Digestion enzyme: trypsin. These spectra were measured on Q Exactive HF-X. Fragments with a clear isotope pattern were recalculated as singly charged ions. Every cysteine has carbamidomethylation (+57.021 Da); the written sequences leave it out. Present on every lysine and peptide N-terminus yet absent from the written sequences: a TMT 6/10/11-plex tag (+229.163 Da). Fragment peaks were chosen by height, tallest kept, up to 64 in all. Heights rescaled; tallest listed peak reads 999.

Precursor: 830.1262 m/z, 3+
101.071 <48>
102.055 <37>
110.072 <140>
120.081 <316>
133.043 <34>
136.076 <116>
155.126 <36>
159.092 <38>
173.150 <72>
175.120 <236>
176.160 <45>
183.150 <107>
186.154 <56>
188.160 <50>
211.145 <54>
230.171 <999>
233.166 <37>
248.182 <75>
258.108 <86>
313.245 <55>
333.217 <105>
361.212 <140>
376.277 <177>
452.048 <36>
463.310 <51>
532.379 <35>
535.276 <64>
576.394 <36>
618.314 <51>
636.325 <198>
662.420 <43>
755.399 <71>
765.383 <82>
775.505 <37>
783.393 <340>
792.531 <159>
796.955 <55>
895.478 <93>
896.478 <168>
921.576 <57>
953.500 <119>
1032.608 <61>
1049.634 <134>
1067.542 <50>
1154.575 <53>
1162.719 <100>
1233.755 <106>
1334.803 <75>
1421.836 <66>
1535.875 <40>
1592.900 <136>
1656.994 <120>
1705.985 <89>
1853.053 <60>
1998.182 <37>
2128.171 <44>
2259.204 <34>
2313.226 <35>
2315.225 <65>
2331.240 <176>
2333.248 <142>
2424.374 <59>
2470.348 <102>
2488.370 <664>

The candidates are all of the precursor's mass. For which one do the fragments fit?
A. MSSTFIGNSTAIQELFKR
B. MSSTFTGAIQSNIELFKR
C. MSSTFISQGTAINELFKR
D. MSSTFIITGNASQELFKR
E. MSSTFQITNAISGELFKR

A; MSSTFIGNSTAIQELFKR.

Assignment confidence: almost certain, 99%
Assignments:
- 101.071: imm. Q
- 102.055: imm. E
- 120.081: imm. F
- 175.120: y1
- 230.171: tag ion
- 258.108: int QE
- 333.217: a1
- 361.212: b1
- 532.379: y2
- 535.276: b3
- 618.314: b4-H2O
- 636.325: b4
- 662.420: y3-NH3
- 755.399: a5
- 765.383: b5-H2O
- 775.505: y4-NH3
- 783.393: b5
- 792.531: y4
- 796.955: y12++
- 896.478: b6
- 921.576: y5
- 953.500: b7
- 1032.608: y6-NH3
- 1049.634: y6
- 1067.542: b8
- 1154.575: b9
- 1162.719: y7
- 1233.755: y8
- 1334.803: y9
- 1421.836: y10
- 1535.875: y11
- 1592.900: y12
- 1705.985: y13
- 1853.053: y14
- 2128.171: y17
- 2488.370: prec